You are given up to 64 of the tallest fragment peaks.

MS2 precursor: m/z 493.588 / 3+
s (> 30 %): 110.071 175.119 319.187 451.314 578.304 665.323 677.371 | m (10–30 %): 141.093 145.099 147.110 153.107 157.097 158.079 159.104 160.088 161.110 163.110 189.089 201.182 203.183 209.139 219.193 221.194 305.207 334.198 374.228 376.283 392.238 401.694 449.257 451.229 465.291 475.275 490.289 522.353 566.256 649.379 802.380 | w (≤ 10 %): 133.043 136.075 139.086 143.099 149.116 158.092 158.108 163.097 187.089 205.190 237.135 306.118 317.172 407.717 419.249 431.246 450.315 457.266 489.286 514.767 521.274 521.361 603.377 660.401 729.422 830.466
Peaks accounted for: [(175.119, "y(1) +R"), (451.229, "y(3) +FE"), (566.256, "y(4) +D"), (665.323, "y(5) +V"), (802.380, "y(6) +H"), (401.694, "y(6)^2"), (392.238, "b(1) +[iTRAQ8plex]-S"), (578.304, "b(3) +EG"), (677.371, "b(4) +V"), (407.717, "b(5)^2 +H"), (514.767, "b(7)^2 +VD"), (158.092, "y(1)-NH3"), (649.379, "a(4)"), (110.071, "H immonium")]
Peptide: [iTRAQ8plex]-SEGVHVDFER
Probability correct: 99%
Lower-ranked matches: none
Elemental formula: C57[13C]7H99N18[15N]O21 | Monoisotopic mass: 1477.7468 Da | Matched intensity: 41% | Bonds covered: 7 of 9 | Measured neutral mass: 1477.742 Da

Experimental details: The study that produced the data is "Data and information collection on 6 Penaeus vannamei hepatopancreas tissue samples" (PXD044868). The origin of the sample is Penaeus vannamei. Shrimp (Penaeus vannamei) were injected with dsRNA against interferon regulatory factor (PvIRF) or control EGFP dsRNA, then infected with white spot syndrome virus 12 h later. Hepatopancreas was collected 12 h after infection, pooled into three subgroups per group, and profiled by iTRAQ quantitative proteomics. Conditions of this sample: material: hepatopancreas; treatment: white spot syndrome virus infection; time: 12 h post infection. Proteolysis was carried out with trypsin. The instrument was Q Exactive HF.